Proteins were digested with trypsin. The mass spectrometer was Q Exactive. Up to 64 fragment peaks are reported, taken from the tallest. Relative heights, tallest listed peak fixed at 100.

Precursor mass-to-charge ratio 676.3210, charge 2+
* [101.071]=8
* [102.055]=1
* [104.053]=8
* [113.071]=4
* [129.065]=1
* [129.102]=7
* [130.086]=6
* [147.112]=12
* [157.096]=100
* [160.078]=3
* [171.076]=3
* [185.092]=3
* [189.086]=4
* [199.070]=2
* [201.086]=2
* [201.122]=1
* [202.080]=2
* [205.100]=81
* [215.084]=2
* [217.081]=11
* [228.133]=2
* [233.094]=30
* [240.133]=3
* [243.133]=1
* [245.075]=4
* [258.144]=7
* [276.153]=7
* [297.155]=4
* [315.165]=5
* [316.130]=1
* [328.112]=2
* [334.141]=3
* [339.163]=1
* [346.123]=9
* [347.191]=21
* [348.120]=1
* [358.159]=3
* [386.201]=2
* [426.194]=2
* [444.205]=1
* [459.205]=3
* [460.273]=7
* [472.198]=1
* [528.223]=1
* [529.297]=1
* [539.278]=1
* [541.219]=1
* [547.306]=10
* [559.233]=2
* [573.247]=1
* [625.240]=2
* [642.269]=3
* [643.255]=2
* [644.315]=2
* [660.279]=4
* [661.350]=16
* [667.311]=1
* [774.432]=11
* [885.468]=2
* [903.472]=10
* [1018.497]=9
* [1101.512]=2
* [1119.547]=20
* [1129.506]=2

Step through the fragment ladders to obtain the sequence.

With m/z 676.3210 and charge 2+, the precursor has a neutral mass of 1350.627 Da.

y series | from C-terminus | start H2O + H+ (19.018):
y1 147.112: +128.094 = K
y2 276.153: +129.041 = E
y3 347.191: +71.038 = A
y4 460.273: +113.082 = L/I
y5 547.306: +87.033 = S
y6 661.350: +114.044 = N
y7 774.432: +113.082 = L/I
y8 903.472: +129.040 = E
y9 1018.497: +115.025 = D
y10 1119.547: +101.050 = T
What remains between the final y ion and the whole peptide (MH+)? 232.09 = possibly M + T (order not shown)

b series (read from the N-terminus; start 1.007, a proton):
b2 233.094: +232.087 = possibly M + T (order not shown)
b3 334.141: +101.047 = T

Sequence with mass gaps: {232.087}TDELNSLAEK. Mass does not tell L from I, so L stands for either.

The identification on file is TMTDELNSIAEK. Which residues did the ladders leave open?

The gap of 232.087 is TM, calculated 232.088.
The peptide's calculated mass is 1350.634 Da.

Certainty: 0.99
Ion assignments:
Imm-E	102.055
Imm-M	104.053
y1-H2O	129.102
y1-NH3	130.086
y1	147.112
int(TD-CO)	189.086
int(TD-H2O)	199.070
int(AE)	201.086
int(SI)	201.122
int(NS)	202.080
a2	205.100
b2-H2O	215.084
int(TD)	217.081
int(LN)	228.133
b2	233.094
int(EL)	243.133
int(DE)	245.075
y2-H2O	258.144
y2	276.153
int(LNS-H2O)	297.155
int(LNS)	315.165
b3-H2O	316.130
int(TDE-H2O)	328.112
b3	334.141
int(TDE)	346.123
y3	347.191
int(MTD)	348.120
int(DEL)	358.159
int(NSIA)	386.201
int(ELNS)	444.205
int(TDEL)	459.205
y4	460.273
int(DELN)	472.198
y5-H2O	529.297
y5	547.306
y6-NH3	644.315
y6	661.350
precursor-H2O(2+)	667.311
y7	774.432
y8-H2O	885.468
y8	903.472
y9	1018.497
y10	1119.547